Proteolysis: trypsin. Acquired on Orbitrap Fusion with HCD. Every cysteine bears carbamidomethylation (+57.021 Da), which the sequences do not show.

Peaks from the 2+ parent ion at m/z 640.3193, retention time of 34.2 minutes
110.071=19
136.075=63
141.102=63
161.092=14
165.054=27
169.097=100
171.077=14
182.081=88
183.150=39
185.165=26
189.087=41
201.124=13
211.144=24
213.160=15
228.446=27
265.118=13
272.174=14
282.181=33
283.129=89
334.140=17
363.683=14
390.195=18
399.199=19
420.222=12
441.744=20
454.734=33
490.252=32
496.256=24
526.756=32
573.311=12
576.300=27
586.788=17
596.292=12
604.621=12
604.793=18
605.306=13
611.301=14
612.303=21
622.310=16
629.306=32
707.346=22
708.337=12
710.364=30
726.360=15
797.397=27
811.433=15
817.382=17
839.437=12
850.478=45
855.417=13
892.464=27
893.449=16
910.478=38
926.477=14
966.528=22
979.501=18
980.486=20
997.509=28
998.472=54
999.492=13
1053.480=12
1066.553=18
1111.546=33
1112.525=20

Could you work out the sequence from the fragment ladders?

The neutral mass calculated from the precursor m/z 640.3193 and charge 2+ is 1278.624 Da.

y fragments, read from the C-terminus, starting with one water and one proton (19.018):
y1 182.081: +163.063 = Y
y2 283.129: +101.048 = T
y ion 707.346: +424.217 = a gap, not read here
y ion 998.472: +291.126 = a gap that fits Q + Y (order open)
y ion 1111.546: +113.074 = L/I
Last y -> MH+ (whole peptide): 168.09 = a gap that fits A + P (order open)

b ions read from the N-terminal end; the starting point is a proton (1.007):
b2 169.097: +168.090 = a gap that fits A + P (order open)
b3 282.181: +113.084 = L/I
b5 573.311: +291.130 = a gap that fits Q + Y (order open)
b6 710.364: +137.053 = H
b7 797.397: +87.033 = S
b8 910.478: +113.081 = L/I
b9 997.509: +87.031 = S
MH+ less water exceeds the last b ion by 264.11, corresponding to a gap that fits T + Y (order open)

That gives <gap 168.090>L<gap 291.130>HSLSTY; these steps do not settle the rest. I and L are not distinguished.

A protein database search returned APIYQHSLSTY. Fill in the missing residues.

AP weighs 168.090, for the gap of 168.090.
YQ weighs 291.122, for the gap of 291.130.
The whole peptide comes to 1278.624 Da, against 1278.624 measured.

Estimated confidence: almost certain
Fragment matches: 182.081 [y1], 283.129 [y2], 707.346 [y6], 998.472 [y8], 1111.546 [y9], 604.793 [y10(2+)], 169.097 [b2], 282.181 [b3], 573.311 [b5], 710.364 [b6], 797.397 [b7], 399.199 [b7(2+)], 910.478 [b8], 997.509 [b9], 265.118 [y2-H2O], 817.382 [y7-H2O], 596.292 [y10-NH3(2+)], 390.195 [b7-H2O(2+)], 892.464 [b8-H2O], 893.449 [b8-NH3], 979.501 [b9-H2O], 980.486 [b9-NH3], 490.252 [b9-H2O(2+)], 141.102 [a2], 161.092 [int(ST-CO)], 171.077 [int(ST-H2O)], 183.150 [int(PI-CO)], 189.087 [int(ST)], 201.124 [int(SL)], 211.144 [int(PI)], 726.360 [int(PIYQHS)], 110.071 [imm(H)], 136.075 [imm(Y)]